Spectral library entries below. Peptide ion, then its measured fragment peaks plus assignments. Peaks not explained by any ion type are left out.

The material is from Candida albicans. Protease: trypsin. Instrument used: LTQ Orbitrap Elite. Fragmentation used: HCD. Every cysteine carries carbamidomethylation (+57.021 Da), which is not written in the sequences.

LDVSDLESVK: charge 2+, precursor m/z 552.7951
102.056 37 imm E
129.103 83 y1-H2O
130.087 57 y1-NH3
147.114 100 y1
201.125 86 a2
229.120 72 b2
333.216 24 y3
777.402 53 y7
876.475 30 y8
991.503 24 y9
Probability: 99%

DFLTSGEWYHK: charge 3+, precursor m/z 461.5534
102.056 8 imm E
110.072 27 imm H
120.082 93 imm F
129.103 17 y1-H2O
130.087 11 y1-NH3
136.077 27 imm Y
145.062 4 SG internal
147.114 16 y1
159.093 12 imm W
161.093 13 TS-CO internal
171.077 3 TS-H2O internal
187.072 4 GE internal
187.145 19 LT-CO internal
189.088 5 TS internal
197.130 8 LT-H2O internal
215.140 10 LT internal
235.109 100 a2
245.096 4 b2-H2O
263.104 15 b2
266.163 10 y2-H2O
284.174 22 y2
301.131 8 YH internal
410.195 4 y6^2
447.237 9 y3
453.711 8 y7^2
487.210 4 WYH internal
504.235 4 y8^2
633.315 9 y4
819.384 14 y6
906.416 19 y7
1007.461 7 y8
Probability: 99%

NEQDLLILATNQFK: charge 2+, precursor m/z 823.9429
101.072 73 imm Q
102.056 20 imm E
120.082 100 imm F
129.103 76 y1-H2O
130.087 25 y1-NH3
147.114 55 y1
216.099 35 a2
226.085 20 b2-H2O
244.094 54 b2
269.126 27 ATN-H2O internal
287.136 17 ATN internal
294.183 26 y2
357.180 26 QDL internal
487.182 26 b4
536.288 23 y4
637.335 25 y5
708.372 35 y6
821.457 52 y7
934.544 41 y8
1047.632 22 y9
Probability: 99%